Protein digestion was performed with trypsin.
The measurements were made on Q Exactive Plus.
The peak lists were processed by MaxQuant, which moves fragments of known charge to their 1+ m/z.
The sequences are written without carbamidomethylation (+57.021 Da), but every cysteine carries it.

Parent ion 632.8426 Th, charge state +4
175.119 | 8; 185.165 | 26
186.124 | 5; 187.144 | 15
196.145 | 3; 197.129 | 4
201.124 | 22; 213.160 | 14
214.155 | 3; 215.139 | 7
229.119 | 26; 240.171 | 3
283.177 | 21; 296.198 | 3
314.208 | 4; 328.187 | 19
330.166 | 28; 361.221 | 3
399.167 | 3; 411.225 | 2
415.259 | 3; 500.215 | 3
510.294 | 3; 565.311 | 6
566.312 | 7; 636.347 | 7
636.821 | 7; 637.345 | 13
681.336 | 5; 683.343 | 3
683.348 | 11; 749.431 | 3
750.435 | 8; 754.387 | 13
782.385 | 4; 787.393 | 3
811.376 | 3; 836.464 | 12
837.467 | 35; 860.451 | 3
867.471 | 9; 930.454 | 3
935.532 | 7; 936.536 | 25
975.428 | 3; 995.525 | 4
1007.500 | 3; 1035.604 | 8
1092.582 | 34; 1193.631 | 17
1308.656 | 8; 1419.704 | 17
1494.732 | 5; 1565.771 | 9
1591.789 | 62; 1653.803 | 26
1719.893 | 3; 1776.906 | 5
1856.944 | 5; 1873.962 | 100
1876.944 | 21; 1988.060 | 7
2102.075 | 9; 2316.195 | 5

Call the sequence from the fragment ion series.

The precursor ion (m/z 632.8426, charge 4+) has a neutral mass of 2527.341 Da.

Reading the y ions from the C-terminus, with water plus a proton (19.018) as the start:
y1 175.119: +156.101 = R
y? 683.348: +508.229 = residues left unassigned
y? 754.387: +71.039 = A
y? 867.471: +113.084 = L/I
y? 995.525: +128.054 = Q
y? 1092.582: +97.057 = P
y? 1193.631: +101.049 = T
y? 1308.656: +115.025 = D
y? 1494.732: +186.076 = W
y? 1591.789: +97.057 = P
y? 1719.893: +128.104 = K
y? 1776.906: +57.013 = G
y? 1873.962: +97.056 = P
y? 2102.075: +228.113 = a mass that would fit D + L/I, or E + V, or M + P
y? 2316.195: +214.120 = a mass that would fit L/I + T
From the final y ion to the full peptide (MH+): 212.15 = a mass that would fit L/I + V

b ladder as read from the N-terminus, with a proton (1.007) as the base:
b2 213.160: +212.153 = a mass that would fit L/I + V
b3 314.208: +101.048 = T

Joining the ladders at b 314.208 and y 2102.075: 113.07 = L/I

That gives [212.153 Da]TL[228.113 Da]PGKPWDTPQLA[508.229 Da]R; these steps do not settle the rest. L is written for L/I.

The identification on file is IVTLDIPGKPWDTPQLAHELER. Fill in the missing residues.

Gap 212.153 -> IV (212.152)
Gap 228.113 -> DI (228.111)
Gap 508.229 -> HELE (508.228)
Peptide mass: 2527.343 Da (calculated).

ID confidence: firm
Assignments:
175.12,y1
683.35,y5
754.39,y6
867.47,y7
995.53,y8
1092.58,y9
1193.63,y10
1308.66,y11
1494.73,y12
1591.79,y13
1719.89,y14
860.45,y14++
1776.91,y15
1873.96,y16
2102.08,y18
2316.20,y20
213.16,b2
314.21,b3
787.39,y13-H2O++
1856.94,y16-NH3
296.20,b3-H2O
185.17,a2
186.12,int. GK
187.14,int. TL-CO
197.13,int. TL-H2O
201.12,int. VT
215.14,int. TL
229.12,int. LD
283.18,int. PGK
330.17,int. TLD
399.17,int. PWD
500.22,int. PWDT
566.31,int. PGKPW
681.34,int. PGKPWD